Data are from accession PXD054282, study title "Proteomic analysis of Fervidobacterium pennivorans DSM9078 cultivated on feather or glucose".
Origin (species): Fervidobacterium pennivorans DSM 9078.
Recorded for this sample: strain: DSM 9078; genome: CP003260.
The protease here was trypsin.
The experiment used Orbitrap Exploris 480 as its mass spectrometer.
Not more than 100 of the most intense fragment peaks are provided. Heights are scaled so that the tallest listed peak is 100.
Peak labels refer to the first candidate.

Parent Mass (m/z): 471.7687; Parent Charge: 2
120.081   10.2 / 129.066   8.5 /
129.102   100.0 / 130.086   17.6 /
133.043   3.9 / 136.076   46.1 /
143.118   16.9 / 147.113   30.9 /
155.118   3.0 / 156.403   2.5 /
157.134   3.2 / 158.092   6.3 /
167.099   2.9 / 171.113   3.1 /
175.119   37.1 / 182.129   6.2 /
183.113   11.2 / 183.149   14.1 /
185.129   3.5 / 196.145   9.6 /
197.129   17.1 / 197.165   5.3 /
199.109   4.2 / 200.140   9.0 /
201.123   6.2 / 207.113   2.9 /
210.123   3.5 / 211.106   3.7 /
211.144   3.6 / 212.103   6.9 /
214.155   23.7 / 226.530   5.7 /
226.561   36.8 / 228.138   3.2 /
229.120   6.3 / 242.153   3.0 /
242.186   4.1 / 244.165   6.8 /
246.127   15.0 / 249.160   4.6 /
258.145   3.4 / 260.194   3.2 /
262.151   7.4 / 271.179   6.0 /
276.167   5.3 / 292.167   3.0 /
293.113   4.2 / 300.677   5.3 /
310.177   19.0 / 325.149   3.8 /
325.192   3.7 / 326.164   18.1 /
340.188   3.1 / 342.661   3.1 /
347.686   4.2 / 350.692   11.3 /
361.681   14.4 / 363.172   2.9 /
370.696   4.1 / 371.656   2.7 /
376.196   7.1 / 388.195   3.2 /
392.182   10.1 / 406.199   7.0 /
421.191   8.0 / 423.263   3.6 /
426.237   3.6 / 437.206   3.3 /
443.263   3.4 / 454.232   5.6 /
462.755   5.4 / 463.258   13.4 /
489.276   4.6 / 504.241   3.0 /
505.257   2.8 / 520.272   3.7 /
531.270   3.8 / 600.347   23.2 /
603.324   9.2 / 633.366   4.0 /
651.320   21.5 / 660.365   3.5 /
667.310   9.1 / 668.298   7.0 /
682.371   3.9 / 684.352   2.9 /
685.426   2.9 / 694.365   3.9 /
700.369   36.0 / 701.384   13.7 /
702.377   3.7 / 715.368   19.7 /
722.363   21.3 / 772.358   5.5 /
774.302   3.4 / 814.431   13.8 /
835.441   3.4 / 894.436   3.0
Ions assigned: y(1) at 147.113, y(2) at 310.177, y(3) at 423.263, y(5) at 715.368, y(6) at 814.431, b(4) at 520.272, b(5) at 633.366, y(1)-H2O at 129.102, y(1)-NH3 at 130.086, y(2)-H2O at 292.167, b(2)-NH3 at 211.144, b(3)-NH3 at 340.188, prec-H2O^2 at 462.755, prec-NH3^2 at 463.258, imm. Y at 136.076
Candidate: KVEYIYK
Probability: 95%
Chemical formula: C46H71N9O12 | Calculated monoisotopic mass: 941.5222 Da | Share of listed intensity explained: 30% | Bond coverage: 5 of 6 | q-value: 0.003 | Source protein: DUF4390 domain-containing protein (Ferpe_2048, H9UF02) | Position in protein: 114-120 | Organism: Fervidobacterium pennivorans | Observed mass: 941.523 Da | Residues the ladder does not order: E3-Y4